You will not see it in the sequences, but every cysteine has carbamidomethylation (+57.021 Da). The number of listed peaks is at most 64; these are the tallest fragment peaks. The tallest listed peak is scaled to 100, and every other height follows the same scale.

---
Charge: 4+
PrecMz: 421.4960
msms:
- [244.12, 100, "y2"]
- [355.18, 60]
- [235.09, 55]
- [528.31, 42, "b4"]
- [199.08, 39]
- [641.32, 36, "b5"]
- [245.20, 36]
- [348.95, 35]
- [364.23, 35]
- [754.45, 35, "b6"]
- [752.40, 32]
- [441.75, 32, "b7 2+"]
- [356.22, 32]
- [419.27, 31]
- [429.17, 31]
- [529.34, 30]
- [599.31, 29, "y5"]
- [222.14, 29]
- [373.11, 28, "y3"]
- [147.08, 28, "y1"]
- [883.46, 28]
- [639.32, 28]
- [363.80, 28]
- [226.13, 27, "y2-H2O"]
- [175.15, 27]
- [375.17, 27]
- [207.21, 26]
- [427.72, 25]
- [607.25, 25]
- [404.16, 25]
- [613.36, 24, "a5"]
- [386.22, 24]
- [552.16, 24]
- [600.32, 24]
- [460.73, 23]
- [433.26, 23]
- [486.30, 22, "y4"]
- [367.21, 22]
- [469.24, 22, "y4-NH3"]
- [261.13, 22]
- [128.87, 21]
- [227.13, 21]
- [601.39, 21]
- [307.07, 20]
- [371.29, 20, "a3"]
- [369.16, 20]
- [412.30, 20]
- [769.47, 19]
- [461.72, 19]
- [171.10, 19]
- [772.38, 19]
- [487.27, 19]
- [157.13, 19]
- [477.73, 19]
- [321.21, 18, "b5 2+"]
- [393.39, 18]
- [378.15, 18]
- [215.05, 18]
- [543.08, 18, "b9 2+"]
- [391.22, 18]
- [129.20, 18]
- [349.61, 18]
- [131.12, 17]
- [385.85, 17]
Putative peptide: KRNEILQMALLEPK, probability 0.99
Formula: C74H131N21O21S
Theoretical neutral mass: 1681.9549 Da
Mass error: -0.0 ppm
Species: Trichodesmium erythraeum
Precursor neutral mass: 1681.955 Da
Residues whose order the peaks leave open: K1-E4, M8-A9

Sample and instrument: The sample was obtained from Trichodesmium erythraeum IMS101. Sample details: strain: IMS101. The digesting enzyme was trypsin. MS/MS acquired on Orbitrap Fusion. Fragment masses are of low resolution, good to about 0.5 m/z.